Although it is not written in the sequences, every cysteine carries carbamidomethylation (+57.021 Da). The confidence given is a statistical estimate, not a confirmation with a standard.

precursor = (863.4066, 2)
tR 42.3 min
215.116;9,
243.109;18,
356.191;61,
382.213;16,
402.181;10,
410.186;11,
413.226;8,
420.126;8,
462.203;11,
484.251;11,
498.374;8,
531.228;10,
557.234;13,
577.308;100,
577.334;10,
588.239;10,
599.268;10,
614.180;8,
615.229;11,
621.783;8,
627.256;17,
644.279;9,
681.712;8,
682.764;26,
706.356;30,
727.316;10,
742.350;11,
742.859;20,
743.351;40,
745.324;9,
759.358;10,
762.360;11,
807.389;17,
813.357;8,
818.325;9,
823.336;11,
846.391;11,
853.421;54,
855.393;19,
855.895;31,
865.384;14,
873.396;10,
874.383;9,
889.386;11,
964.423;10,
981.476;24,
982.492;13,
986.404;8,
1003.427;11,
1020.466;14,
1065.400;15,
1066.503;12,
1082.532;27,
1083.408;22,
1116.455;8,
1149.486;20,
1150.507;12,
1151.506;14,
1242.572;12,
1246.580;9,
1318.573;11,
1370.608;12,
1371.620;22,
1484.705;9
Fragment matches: [(577.308, "y5+"), (706.356, "y6+ +E"), (853.421, "y7+ +F"), (981.476, "y8+ +Q"), (1082.532, "y9+ +T"), (1242.572, "y10+ +C"), (621.783, "y10++"), (1370.608, "y12+ +GA"), (742.350, "y13++ +I"), (243.109, "b2+ +NQ"), (356.191, "b3+ +I"), (484.251, "b5+ +GA"), (644.279, "b6+ +C"), (745.324, "b7+ +T"), (873.396, "b8+ +Q"), (1020.466, "b9+ +F"), (1149.486, "b10+ +E"), (627.256, "b6-NH3+"), (727.316, "b7-H2O+"), (855.393, "b8-H2O+"), (1003.427, "b9-NH3+"), (215.116, "a2+"), (402.181, "IGAC internal")]
Suggested sequence: NQIGACTQFEPAYAR (confidence 99%)
Mods: only the fixed ones | Chemical formula: C74H112N22O24S | Theoretical neutral mass: 1724.7941 Da | Explained intensity: 49% | Backbone bonds with an ion: 8 of 14 | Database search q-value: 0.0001 | Observed mass: 1724.799 Da

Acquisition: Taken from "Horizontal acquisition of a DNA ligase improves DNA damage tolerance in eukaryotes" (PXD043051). The origin of the sample is Adineta vaga. The sample: material: whole animal soluble protein extract. The proteins underwent trypsin digestion. The mass spectrometer used for acquisition was timsTOF Pro.